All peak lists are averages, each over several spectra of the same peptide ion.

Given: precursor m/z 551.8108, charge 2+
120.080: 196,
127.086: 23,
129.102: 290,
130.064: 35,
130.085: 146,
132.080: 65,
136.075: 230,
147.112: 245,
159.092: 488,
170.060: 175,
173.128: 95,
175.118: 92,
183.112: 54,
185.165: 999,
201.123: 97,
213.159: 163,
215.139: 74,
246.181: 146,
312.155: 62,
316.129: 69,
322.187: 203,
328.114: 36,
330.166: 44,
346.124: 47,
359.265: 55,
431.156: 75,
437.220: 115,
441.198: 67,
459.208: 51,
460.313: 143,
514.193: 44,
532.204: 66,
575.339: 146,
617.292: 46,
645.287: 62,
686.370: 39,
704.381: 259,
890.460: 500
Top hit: LVWEDTLVK
Conf.: 99%
Modified residues: none; Calculated mass: 1101.6070 Da; Intensity explained: 74%
What each peak is: 129.10: y1-H2O | 130.09: y1-NH3 | 147.11: y1 | 159.09: immonium W | 185.17: a2 | 213.16: b2 | 215.14: internal-TL | 246.18: y2 | 312.16: internal-DTL-H2O | 316.13: internal-WE | 328.11: internal-EDT-H2O | 330.17: internal-DTL | 346.12: internal-EDT | 359.27: y3 | 431.16: internal-WED | 437.22: y7-NH3^2+ | 459.21: internal-EDTL | 460.31: y4 | 532.20: internal-WEDT | 575.34: y5 | 686.37: y6-H2O | 704.38: y6 | 890.46: y7

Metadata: Taxonomy: Homo sapiens. Method used for fragmentation: HCD.